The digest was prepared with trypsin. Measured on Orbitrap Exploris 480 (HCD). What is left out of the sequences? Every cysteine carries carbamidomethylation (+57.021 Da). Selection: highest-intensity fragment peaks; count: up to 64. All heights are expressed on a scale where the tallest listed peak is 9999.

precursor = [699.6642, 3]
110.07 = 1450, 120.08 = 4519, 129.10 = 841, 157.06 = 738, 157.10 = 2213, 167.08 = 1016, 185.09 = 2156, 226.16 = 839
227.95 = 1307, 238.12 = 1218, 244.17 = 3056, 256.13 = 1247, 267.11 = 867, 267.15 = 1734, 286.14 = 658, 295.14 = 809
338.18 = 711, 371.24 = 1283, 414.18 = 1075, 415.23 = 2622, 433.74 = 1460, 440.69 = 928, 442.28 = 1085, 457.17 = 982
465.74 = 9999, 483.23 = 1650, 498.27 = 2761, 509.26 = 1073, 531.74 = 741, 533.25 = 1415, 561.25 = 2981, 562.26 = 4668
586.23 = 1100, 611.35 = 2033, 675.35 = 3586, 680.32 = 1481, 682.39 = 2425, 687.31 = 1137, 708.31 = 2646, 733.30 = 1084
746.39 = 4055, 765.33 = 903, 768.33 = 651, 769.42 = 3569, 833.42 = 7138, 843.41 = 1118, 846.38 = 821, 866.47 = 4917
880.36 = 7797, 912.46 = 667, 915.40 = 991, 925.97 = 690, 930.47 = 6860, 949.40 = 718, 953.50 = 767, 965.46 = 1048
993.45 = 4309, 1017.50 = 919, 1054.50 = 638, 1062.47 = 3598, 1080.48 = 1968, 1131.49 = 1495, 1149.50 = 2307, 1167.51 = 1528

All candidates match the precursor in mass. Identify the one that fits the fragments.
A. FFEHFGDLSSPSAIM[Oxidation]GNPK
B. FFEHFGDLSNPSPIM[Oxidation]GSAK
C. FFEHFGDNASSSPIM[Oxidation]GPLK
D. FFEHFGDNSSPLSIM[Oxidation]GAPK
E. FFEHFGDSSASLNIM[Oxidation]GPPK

A - FFEHFGDLSSPSAIM[Oxidation]GNPK.

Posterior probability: 0.99
Matched peaks: 110.07: imm(H), 120.08: imm(F), 129.10: y1-H2O, 157.10: internal-SP-CO, 167.08: internal-SP-H2O, 185.09: internal-SP, 226.16: y2-H2O, 238.12: internal-PSA-H2O, 244.17: y2, 256.13: internal-PSA, 267.11: internal-EH, 267.15: a2, 286.14: internal-GDL, 295.14: b2, 338.18: y6++, 414.18: internal-FEH, 415.23: y4, 433.74: y9-CH4SO++, 440.69: b7++, 465.74: y9++, 498.27: y5-CH4SO, 509.26: y10++, 531.74: b9-H2O++, 533.25: a4, 561.25: b4, 562.26: y5, 611.35: y6-CH4SO, 675.35: y6, 680.32: a5, 682.39: y7-CH4SO, 708.31: b5, 746.39: y7, 765.33: b6, 769.42: y8-CH4SO, 833.42: y8, 866.47: y9-CH4SO, 880.36: b7, 912.46: y9-H2O, 930.47: y9, 953.50: y10-CH4SO, 965.46: a8, 993.45: b8, 1017.50: y10, 1062.47: b9-H2O, 1080.48: b9, 1149.50: b10-H2O, 1167.51: b10